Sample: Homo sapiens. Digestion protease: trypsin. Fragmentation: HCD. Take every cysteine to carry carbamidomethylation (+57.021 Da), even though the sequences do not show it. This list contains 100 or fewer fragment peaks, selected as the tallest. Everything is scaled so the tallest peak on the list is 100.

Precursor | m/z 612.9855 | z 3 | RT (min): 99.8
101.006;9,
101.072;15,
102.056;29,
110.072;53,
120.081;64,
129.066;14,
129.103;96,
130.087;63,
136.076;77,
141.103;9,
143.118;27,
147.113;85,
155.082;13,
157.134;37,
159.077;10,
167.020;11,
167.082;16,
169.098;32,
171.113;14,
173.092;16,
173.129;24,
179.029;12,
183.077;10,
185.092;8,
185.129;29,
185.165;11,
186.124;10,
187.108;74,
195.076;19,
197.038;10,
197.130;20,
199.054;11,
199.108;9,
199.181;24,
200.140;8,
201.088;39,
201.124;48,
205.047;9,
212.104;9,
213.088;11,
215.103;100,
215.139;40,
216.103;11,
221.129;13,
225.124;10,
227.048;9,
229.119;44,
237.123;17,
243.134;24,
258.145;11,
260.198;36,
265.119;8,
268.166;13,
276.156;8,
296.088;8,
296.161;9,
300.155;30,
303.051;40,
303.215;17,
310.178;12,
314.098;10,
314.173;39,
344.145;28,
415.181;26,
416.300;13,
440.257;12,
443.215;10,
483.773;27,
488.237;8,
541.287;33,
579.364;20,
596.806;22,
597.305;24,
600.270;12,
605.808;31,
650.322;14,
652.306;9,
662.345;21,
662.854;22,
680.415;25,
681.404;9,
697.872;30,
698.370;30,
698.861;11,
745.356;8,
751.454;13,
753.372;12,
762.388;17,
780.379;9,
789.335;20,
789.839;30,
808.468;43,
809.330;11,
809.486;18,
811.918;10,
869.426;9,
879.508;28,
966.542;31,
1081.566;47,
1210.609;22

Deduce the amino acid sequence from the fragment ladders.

Precursor m/z 612.9855 at 3+ works out to 1835.935 Da neutral mass.

Start at 19.018 (water plus a proton) and follow the y series from the C-terminus:
y1 147.113: +128.095 = K
y2 303.215: +156.102 = R
y3 416.300: +113.085 = L/I
y4 579.364: +163.064 = Y
y5 680.415: +101.051 = T
y6 751.454: +71.039 = A
y7 808.468: +57.014 = G
y8 879.508: +71.040 = A
y9 966.542: +87.034 = S
y10 1081.566: +115.024 = tentatively D
y11 1210.609: +129.043 = E
How far from the last y ion to MH+? 626.33 = a gap, not read here

b series, read from the N-terminus, starting from a proton (1.007):
b2 215.103: +214.096 = a gap that fits D + V (order open)
b3 314.173: +99.070 = V
b4 443.215: +129.042 = E

From b 443.215, y 1210.609 and the neutral mass: 184.13 = a gap that fits A + L/I (order open)

Combined: {214.096}VE{184.13}E{115.024}SAGATYLRK. These steps give only the mass of each gap. L is written for L/I.

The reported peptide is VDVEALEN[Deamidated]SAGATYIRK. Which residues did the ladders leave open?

VD weighs 214.095, for the gap of 214.096.
AL weighs 184.121, for the gap of 184.13.
N[Deamidated] weighs 115.027, for the gap of 115.024.
Peptide mass: 1835.927 Da (calculated).

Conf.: 99%
Explained peaks: 101.072 internal AG-CO | 102.056 imm(E) | 129.066 internal AG | 129.103 y1-H2O | 130.087 y1-NH3 | 136.076 imm(Y) | 147.113 y1 | 155.082 internal AT-H2O | 157.134 internal AL-CO | 159.077 internal SA | 173.092 internal AT | 183.077 internal EA-H2O | 185.129 internal AL | 187.108 a2 | 200.140 y3-NH3++ | 201.088 internal EA | 201.124 internal VE-CO | 215.103 b2 | 215.139 internal LE-CO | 225.124 internal LE-H2O | 229.119 internal VE | 237.123 internal TY-CO | 243.134 internal LE | 265.119 internal TY | 296.161 b3-H2O | 300.155 internal VEA | 303.215 y2 | 314.173 b3 | 344.145 internal DVE | 415.181 internal DVEA | 416.300 y3 | 440.257 y8++ | 443.215 b4 | 483.773 y9++ | 541.287 y10++ | 579.364 y4 | 596.806 y11-H2O++ | 597.305 y11-H2O++ M+1 | 605.808 y11++ | 662.345 y12++ | 680.415 y5 | 697.872 y13++ | 698.370 y13++ M+1 | 751.454 y6 | 762.388 y14++ | 808.468 y7 | 811.918 y15++ | 879.508 y8 | 966.542 y9 | 1081.566 y10 | 1210.609 y11